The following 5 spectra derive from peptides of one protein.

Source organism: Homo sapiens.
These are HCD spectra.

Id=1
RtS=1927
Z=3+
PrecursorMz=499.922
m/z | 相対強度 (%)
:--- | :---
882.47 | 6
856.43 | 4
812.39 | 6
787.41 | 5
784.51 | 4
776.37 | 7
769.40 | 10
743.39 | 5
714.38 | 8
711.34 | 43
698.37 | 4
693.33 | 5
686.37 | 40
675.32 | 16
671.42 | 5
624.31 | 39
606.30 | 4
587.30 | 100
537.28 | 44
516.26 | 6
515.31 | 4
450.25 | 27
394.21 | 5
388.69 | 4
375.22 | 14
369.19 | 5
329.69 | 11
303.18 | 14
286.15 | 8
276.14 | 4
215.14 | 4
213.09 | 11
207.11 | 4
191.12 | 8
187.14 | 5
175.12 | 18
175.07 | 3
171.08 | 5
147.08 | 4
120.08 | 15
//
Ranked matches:
- AFRPDVTSSSFQR | 0.99
Fragment assignments: y1 at 175.12; y2 at 303.18; y3 at 450.25; y4 at 537.28; y5 at 624.31; y6 at 711.34; y7 at 812.39; b3 at 375.22; b5 at 587.30; b6 at 686.37; b7 at 787.41; b7^2 at 394.21; y2-17 at 286.15; y5-18 at 606.30; y6-18 at 693.33; b7-18 at 769.40; b8-18 at 856.43; a2 at 191.12; SS-28 internal at 147.08; SS internal at 175.07; PD internal at 213.09; FQ internal at 276.14; RPD internal at 369.19; FRPD internal at 516.26; imm. F at 120.08

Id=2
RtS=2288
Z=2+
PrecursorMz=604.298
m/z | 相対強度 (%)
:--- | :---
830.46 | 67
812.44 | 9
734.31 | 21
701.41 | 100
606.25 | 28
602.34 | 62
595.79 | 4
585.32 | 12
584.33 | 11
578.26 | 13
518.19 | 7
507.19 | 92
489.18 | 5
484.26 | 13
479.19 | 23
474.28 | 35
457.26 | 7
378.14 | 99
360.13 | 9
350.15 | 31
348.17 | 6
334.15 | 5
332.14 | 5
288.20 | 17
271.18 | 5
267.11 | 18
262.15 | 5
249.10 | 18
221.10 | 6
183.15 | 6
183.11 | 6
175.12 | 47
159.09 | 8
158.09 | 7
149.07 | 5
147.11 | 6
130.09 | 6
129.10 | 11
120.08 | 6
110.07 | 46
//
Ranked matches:
- (pyro)-QEHEVQWLR | 0.99
Fragment assignments: y1 at 175.12; y2 at 288.20; y3 at 474.28; y4 at 602.34; y5 at 701.41; y6 at 830.46; y7^2 at 484.26; b3 at 378.14; b4 at 507.19; b5 at 606.25; b6 at 734.31; y1-17 at 158.09; y2-17 at 271.18; y3-17 at 457.26; y4-18 at 584.33; y4-17 at 585.32; y6-18 at 812.44; b3-18 at 360.13; b4-18 at 489.18; a3 at 350.15; a4 at 479.19; a5 at 578.26; precursor-17^2 at 595.79; EH-18 internal at 249.10; EH internal at 267.11; imm. H at 110.07; imm. W at 159.09

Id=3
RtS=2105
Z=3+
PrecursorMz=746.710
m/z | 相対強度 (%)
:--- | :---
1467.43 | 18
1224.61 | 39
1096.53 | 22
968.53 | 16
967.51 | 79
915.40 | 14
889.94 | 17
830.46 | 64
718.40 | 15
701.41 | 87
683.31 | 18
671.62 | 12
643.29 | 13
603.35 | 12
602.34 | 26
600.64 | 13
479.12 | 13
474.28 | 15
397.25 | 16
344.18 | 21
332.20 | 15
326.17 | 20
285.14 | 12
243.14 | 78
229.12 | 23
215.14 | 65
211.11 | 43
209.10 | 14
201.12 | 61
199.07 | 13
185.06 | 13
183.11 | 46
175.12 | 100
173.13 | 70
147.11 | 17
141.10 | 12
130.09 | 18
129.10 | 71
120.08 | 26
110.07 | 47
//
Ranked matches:
- LETVEGEKQQEHEVQWLR | 0.99
Fragment assignments: y1 at 175.12; y3 at 474.28; y4 at 602.34; y5 at 701.41; y6 at 830.46; y7 at 967.51; y9 at 1224.61; b2 at 243.14; b3 at 344.18; b3-18 at 326.17; a2 at 215.14; TV-28 internal at 173.13; TV-18 internal at 183.11; TV internal at 201.12; VE-18 internal at 211.11; VE internal at 229.12; imm. H at 110.07

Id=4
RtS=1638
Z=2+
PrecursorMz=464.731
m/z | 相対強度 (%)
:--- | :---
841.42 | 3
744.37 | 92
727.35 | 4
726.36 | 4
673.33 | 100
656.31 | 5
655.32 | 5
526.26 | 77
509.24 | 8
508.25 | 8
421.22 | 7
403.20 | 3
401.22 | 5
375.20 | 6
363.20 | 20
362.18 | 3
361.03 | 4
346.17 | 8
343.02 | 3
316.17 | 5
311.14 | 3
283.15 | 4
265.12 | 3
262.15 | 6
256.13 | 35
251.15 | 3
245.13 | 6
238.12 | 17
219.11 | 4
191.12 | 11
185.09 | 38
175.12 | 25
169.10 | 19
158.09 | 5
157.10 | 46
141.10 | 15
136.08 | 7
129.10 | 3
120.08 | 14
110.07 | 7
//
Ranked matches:
- SPAFYTSR | 0.99
Fragment assignments: y1 at 175.12; y2 at 262.15; y3 at 363.20; y4 at 526.26; y5 at 673.33; y6 at 744.37; y7 at 841.42; y7^2 at 421.22; b2 at 185.09; b3 at 256.13; b4 at 403.20; y1-17 at 158.09; y2-17 at 245.13; y3-17 at 346.17; y4-18 at 508.25; y4-17 at 509.24; y5-18 at 655.32; y5-17 at 656.31; y6-18 at 726.36; b3-18 at 238.12; a2 at 157.10; a4 at 375.20; PA-28 internal at 141.10; PA internal at 169.10; AF-28 internal at 191.12; AF internal at 219.11; YT internal at 265.12; FY-28 internal at 283.15; FY internal at 311.14; PAF internal at 316.17; imm. F at 120.08; imm. Y at 136.08

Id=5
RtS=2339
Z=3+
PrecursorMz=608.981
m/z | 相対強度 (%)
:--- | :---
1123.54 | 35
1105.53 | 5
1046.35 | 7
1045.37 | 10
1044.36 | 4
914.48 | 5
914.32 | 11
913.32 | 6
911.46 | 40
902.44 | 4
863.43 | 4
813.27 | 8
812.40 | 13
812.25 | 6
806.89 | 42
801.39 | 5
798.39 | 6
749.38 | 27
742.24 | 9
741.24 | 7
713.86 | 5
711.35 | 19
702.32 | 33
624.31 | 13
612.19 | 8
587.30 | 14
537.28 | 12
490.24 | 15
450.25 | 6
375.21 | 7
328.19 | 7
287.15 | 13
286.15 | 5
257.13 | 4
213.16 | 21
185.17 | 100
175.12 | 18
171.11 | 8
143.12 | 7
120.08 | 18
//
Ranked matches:
- VIDAFRPDVTSSSFQR | 0.99
Fragment assignments: y1 at 175.12; y3 at 450.25; y4 at 537.28; y5 at 624.31; y6 at 711.35; y8 at 911.46; y10 at 1123.54; y12^2 at 713.86; y13^2 at 749.38; y14^2 at 806.89; y15^2 at 863.43; b2 at 213.16; b3 at 328.19; b8 at 914.48; y2-17 at 286.15; y10-18 at 1105.53; y14-17^2 at 798.39; a2 at 185.17; AFR internal at 375.21; DAFR internal at 490.24; imm. F at 120.08

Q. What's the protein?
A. TNF receptor-associated factor 2 (TRAF2, Q12933).

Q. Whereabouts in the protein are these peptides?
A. LETVEGEKQQEHEVQWLR (224-241), QEHEVQWLR (233-241), SPAFYTSR (378-385), VIDAFRPDVTSSSFQR (443-458), AFRPDVTSSSFQR (446-458).

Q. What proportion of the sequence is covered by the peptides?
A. Coverage = 42/501 residues = 8%.